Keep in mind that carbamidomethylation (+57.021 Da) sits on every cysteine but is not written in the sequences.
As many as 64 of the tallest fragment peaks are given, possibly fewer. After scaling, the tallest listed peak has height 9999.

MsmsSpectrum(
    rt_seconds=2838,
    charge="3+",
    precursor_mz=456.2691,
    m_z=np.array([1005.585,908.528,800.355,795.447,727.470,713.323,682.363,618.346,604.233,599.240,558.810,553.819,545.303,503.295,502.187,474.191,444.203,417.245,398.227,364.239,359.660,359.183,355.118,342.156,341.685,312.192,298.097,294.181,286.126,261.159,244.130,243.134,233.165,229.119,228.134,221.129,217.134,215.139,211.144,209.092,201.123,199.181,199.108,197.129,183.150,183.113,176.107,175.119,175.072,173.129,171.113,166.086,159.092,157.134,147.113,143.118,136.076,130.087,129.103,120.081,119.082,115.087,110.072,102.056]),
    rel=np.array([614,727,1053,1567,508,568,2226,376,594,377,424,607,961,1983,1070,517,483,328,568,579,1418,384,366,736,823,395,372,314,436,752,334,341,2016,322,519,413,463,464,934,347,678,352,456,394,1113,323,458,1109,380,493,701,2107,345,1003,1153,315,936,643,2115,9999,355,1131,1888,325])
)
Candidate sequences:
  IFTPLLHQIER (almost certain, 99%)
Modifications: none
Molecular formula: C64H103N17O16
Monoisotopic mass: 1365.7769 Da
Precursor mass error: +6.3 ppm
Intensity explained: 55%
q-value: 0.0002
Protein: Glucose-6-phosphate 1-dehydrogenase (LOC116289479, A0A6P8HAY2)
Position in protein: 481-491
Neutral mass: 1365.785 Da
Fragment annotation:
- immonium E, 102.056
- immonium H, 110.072
- immonium F, 120.081
- internal TP-CO, 171.113
- y1, 175.119
- internal PL-CO, 183.150
- internal TP, 199.108
- internal PL, 211.144
- internal IE-CO, 215.139
- a2, 233.165
- internal IE, 243.134
- b2, 261.159
- internal TPL-H2O, 294.181
- internal TPL, 312.192
- y5²⁺, 341.685
- y6²⁺, 398.227
- y3, 417.245
- y8²⁺, 503.295
- y4, 545.303
- y9²⁺, 553.819
- y10-H2O²⁺, 618.346
- y5, 682.363
- y6, 795.447
- y7, 908.528
- y8, 1005.585

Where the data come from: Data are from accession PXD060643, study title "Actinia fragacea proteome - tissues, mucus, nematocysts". The biological material was derived from Actinia fragacea. Experimental condition: extract: SDT buffer protein extract, trypsin digest. Enzymatic digestion was performed using trypsin. Instrument used: Q Exactive HF. Fragmentation used: HCD.